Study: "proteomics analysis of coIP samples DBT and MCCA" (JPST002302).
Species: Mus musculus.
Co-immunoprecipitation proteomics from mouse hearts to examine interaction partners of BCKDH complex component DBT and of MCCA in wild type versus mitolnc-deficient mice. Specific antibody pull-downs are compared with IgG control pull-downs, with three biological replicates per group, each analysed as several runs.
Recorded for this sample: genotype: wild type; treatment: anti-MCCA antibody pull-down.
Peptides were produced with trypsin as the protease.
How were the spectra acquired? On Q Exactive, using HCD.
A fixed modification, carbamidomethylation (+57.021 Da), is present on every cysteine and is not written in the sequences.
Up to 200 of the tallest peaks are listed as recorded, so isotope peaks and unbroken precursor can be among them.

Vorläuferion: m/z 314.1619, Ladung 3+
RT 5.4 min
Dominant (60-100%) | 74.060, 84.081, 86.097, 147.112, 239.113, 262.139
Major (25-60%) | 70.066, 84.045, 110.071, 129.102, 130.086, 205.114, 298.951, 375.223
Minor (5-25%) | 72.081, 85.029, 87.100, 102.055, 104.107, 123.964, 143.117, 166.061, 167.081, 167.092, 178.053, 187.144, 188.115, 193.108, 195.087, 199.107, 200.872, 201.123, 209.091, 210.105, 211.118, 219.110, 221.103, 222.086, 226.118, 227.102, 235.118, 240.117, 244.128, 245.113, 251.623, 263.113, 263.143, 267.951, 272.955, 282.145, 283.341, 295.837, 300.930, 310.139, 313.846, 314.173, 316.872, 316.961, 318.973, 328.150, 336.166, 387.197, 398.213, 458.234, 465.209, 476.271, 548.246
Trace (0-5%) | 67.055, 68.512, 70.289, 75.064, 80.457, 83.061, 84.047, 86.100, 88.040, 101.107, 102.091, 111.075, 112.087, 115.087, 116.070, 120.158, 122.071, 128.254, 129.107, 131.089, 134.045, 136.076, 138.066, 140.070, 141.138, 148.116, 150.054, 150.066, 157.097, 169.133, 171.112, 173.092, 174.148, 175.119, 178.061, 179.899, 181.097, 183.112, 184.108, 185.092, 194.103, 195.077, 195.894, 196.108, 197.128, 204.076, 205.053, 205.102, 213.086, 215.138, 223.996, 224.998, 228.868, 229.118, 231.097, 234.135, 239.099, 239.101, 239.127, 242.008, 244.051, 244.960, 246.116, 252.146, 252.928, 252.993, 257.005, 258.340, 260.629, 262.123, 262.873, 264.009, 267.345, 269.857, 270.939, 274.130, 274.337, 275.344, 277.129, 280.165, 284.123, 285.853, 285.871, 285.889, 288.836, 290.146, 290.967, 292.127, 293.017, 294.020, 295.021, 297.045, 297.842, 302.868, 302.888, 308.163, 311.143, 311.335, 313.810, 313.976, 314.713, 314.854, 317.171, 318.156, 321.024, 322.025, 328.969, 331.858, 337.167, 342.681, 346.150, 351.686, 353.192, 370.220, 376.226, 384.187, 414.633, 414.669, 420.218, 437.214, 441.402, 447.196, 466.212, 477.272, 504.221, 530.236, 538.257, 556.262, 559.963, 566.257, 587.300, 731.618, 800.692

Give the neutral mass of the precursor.
The m/z less the proton mass (1.00728), all multiplied by 3, is 939.464 Da.

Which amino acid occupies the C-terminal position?
Lysine (K)

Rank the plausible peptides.
THPETLDK (very strong, 99%)

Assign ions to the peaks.
147.112 -> y1+; 74.060 -> y1++; 262.139 -> y2+; 375.223 -> y3+; 188.115 -> y3++; 476.271 -> y4+; 351.686 -> y6++; 420.218 -> y7++; 239.113 -> b2+; 336.166 -> b3+; 465.209 -> b4+; 566.257 -> b5+; 129.102 -> y1-H2O+; 130.086 -> y1-NH3+; 244.128 -> y2-H2O+; 245.113 -> y2-NH3+; 587.300 -> y5-H2O+; 342.681 -> y6-H2O++; 221.103 -> b2-H2O+; 318.156 -> b3-H2O+; 447.196 -> b4-H2O+; 548.246 -> b5-H2O+; 211.118 -> a2+; 437.214 -> a4+; 538.257 -> a5+; 187.144 -> int(TL-CO); 197.128 -> int(TL-H2O); 199.107 -> int(PE-CO); 201.123 -> int(LD-CO); 209.091 -> int(PE-H2O); 213.086 -> int(ET-H2O); 215.138 -> int(TL); 227.102 -> int(PE); 229.118 -> int(LD); 231.097 -> int(ET); 235.118 -> int(HP); 310.139 -> int(PET-H2O); 328.150 -> int(PET); 556.262 -> int(PETLD); 70.066 -> imm. P; 84.045 -> imm. E-H2O; 84.081 -> imm. K-NH3; 86.097 -> imm. L/I; 88.040 -> imm. D; 101.107 -> imm. K; 102.055 -> imm. E; 110.071 -> imm. H; 87.100 -> imm. L/I iso1; 111.075 -> imm. H iso1; 131.089 -> y1-NH3+ iso1; 148.116 -> y1+ iso1; 240.117 -> b2+ iso1; 246.116 -> y2-NH3+ iso1; 263.143 -> y2+ iso1; 311.143 -> int(PET-H2O) iso1; 337.167 -> b3+ iso1; 376.226 -> y3+ iso1; 466.212 -> b4+ iso1; 477.272 -> y4+ iso1

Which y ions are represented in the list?
y1, y2, y3, y4, y6 and y7.

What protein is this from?
Myoglobin (Mb, P04247), residues 36 to 43.

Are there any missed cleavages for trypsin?
Missed sites: 0.

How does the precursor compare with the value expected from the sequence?
Error in ppm: -2.4 (calculated m/z 314.1627).